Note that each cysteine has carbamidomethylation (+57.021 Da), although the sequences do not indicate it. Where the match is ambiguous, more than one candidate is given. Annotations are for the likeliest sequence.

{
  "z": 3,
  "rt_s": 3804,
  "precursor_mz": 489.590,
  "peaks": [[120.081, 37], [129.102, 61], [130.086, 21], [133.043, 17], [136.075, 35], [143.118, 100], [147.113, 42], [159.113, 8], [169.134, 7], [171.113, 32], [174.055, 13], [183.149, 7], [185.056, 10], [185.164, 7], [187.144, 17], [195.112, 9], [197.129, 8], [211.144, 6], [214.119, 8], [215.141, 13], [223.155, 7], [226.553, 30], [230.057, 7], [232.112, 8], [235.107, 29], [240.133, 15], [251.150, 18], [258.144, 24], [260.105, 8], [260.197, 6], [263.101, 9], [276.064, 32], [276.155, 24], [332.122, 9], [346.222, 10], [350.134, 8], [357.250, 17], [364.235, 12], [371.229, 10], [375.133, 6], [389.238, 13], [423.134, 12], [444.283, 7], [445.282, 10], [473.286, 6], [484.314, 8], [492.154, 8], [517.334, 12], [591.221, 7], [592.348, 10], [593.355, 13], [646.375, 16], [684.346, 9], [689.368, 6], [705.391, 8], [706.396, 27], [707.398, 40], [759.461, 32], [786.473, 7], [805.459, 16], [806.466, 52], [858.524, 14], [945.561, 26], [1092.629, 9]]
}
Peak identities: y1 +K 147.113 | y2 +E 276.155 | y3 +I 389.238 | y4 +K 517.334 | y5 +E 646.375 | y6 +L 759.461 | y7 +V 858.524 | y8 +S 945.561 | y8^2 473.286 | y9 +F 1092.629 | y11^2 +CD 684.346 | b2 +VC 260.105 | b3 +D 375.133 | y1-18 129.102 | y1-17 130.086 | y2-18 258.144 | y3-18 371.229 | b5-18 591.221 | a2 232.112 | internal-DFS-18 332.122 | internal-DFS 350.134 | internal-CDF 423.134 | internal-LEKI 484.314 | immonium F 120.081 | immonium C(cam) 133.043
Sequences that fit:
1. VCDFSVLEKIEK (confident, 99%)
Molecular formula: C65H107N15O21S | Calculated monoisotopic mass: 1465.7487 Da | Share of listed intensity explained: 39% | Backbone bonds with an ion: 11 of 11 | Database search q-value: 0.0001 | From protein: HEAT repeat-containing protein (Ferpe_1712, H9UE25) | Location: 1352-1363 | Species: Fervidobacterium pennivorans | Precursor neutral mass: 1465.748 Da | Order not shown by the fragments: none

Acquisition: The sample was taken from Fervidobacterium pennivorans DSM 9078. Conditions of this sample: strain: DSM 9078; genome: CP003260. Digestion protease: trypsin. Acquired on Orbitrap Exploris 480.